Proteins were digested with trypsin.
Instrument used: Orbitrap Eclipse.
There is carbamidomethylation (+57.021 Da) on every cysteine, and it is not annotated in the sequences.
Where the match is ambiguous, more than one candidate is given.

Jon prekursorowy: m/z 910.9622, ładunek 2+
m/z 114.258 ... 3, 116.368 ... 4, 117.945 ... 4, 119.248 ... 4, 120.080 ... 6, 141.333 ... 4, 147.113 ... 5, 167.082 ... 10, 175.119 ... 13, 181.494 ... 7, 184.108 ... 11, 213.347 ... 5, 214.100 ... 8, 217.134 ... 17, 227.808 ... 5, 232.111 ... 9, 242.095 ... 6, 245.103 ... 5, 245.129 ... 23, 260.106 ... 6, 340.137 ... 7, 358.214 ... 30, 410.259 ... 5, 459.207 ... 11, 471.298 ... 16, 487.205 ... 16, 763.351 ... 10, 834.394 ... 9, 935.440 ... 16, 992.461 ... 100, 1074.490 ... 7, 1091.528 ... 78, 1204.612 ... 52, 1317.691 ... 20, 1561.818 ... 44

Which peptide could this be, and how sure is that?
QMPFLLVGTANNSCLR - 99%

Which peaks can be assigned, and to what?
y9 992.461 | y10 1091.528 | y11 1204.612 | y14 1561.818 | PFL internal 358.214 | PF internal 245.129 | y12 1317.691 | PF-28 internal 217.134 | y8 935.440 | PFLL internal 471.298 | b4-17 487.205 | y1 175.119 | y6 763.351 | a2 232.111 | y7 834.394 | y10-17 1074.490 | b3-17 340.137 | F immonium 120.080 | b2-18 242.095 | b2 260.106